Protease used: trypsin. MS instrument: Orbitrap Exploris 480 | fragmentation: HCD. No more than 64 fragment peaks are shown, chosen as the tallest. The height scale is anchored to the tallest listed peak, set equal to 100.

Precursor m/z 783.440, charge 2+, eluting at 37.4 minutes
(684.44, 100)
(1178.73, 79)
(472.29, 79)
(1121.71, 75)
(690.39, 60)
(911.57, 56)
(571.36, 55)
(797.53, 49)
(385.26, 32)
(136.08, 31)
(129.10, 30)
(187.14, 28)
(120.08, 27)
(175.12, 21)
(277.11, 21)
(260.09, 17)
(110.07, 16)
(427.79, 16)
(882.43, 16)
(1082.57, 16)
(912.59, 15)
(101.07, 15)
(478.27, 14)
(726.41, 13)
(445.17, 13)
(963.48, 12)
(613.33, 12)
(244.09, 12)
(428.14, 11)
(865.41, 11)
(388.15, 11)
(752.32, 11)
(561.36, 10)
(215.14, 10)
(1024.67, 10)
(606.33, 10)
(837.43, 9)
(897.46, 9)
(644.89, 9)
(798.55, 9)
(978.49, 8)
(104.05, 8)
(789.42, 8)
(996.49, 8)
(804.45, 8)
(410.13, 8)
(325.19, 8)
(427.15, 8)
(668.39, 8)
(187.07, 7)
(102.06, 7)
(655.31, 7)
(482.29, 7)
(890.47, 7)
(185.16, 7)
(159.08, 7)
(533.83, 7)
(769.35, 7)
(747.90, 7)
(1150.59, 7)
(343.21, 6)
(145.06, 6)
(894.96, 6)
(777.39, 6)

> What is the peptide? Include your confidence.
SGDQGPLNIIVSPLR
Conf.: confident

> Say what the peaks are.
* 101.07 = imm(Q)
* 145.06 = b2
* 175.12 = y1
* 244.09 = int(DQ)
* 260.09 = b3
* 325.19 = int(PLN)
* 385.26 = y3
* 388.15 = b4
* 427.15 = b5-H2O
* 428.14 = b5-NH3
* 445.17 = b5
* 472.29 = y4
* 561.36 = y10²⁺
* 571.36 = y5
* 644.89 = y12-H2O²⁺
* 655.31 = b7
* 684.44 = y6
* 752.32 = b8-NH3
* 769.35 = b8
* 797.53 = y7
* 865.41 = b9-NH3
* 882.43 = b9
* 911.57 = y8
* 978.49 = b10-NH3
* 1121.71 = y10
* 1178.73 = y11